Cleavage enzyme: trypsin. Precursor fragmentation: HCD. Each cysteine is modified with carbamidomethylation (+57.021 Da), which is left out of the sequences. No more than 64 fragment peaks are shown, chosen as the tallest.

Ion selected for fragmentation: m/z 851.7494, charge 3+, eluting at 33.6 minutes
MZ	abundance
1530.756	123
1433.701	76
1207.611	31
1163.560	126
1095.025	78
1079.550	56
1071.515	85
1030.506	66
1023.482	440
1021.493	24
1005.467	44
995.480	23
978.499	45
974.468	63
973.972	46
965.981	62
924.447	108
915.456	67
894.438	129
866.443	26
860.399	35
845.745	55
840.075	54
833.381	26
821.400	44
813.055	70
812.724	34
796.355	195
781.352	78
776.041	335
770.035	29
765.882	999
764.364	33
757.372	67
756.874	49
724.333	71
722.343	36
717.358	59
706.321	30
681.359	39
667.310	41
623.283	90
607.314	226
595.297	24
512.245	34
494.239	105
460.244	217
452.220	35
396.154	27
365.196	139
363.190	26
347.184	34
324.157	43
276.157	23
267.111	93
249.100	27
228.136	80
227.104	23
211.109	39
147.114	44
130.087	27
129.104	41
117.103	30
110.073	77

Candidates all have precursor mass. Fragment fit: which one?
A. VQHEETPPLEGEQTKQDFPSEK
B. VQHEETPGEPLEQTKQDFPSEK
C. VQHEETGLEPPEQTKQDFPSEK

C
The number of matched b and y ions is 20 for A, 20 for B and 28 for C.

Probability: 0.99
Ion assignments: 110.073 -> Imm-H | 129.104 -> y1-H2O | 130.087 -> y1-NH3 | 147.114 -> y1 | 211.109 -> b2-NH3 | 227.104 -> int(EP) | 228.136 -> b2 | 249.100 -> int(HE-H2O) | 267.111 -> int(HE) | 276.157 -> y2 | 324.157 -> int(EPP) | 347.184 -> b3-H2O | 363.190 -> y3 | 365.196 -> b3 | 396.154 -> int(HEE) | 452.220 -> int(PPEQ) | 460.244 -> y4 | 494.239 -> b4 | 512.245 -> b9(2+) | 595.297 -> y10-H2O(2+) | 607.314 -> y5 | 623.283 -> b5 | 681.359 -> int(PPEQTK) | 706.321 -> b6-H2O | 717.358 -> y12(2+) | 722.343 -> y6 | 724.333 -> b6 | 756.874 -> y13-H2O(2+) | 757.372 -> y13-NH3(2+) | 765.882 -> y13(2+) | 776.041 -> y20(3+) | 781.352 -> b7 | 821.400 -> y14-H2O(2+) | 833.381 -> y7-NH3 | 845.745 -> precursor-H2O(3+) | 866.443 -> a8 | 894.438 -> b8 | 915.456 -> y16(2+) | 965.981 -> y17(2+) | 973.972 -> b17(2+) | 974.468 -> b17(2+) 13C | 978.499 -> y8 | 1005.467 -> b9-H2O | 1021.493 -> y18-H2O(2+) | 1023.482 -> b9 | 1030.506 -> y18(2+) | 1079.550 -> y9 | 1095.025 -> y19(2+) | 1163.560 -> y20(2+) | 1207.611 -> y10 | 1433.701 -> y12 | 1530.756 -> y13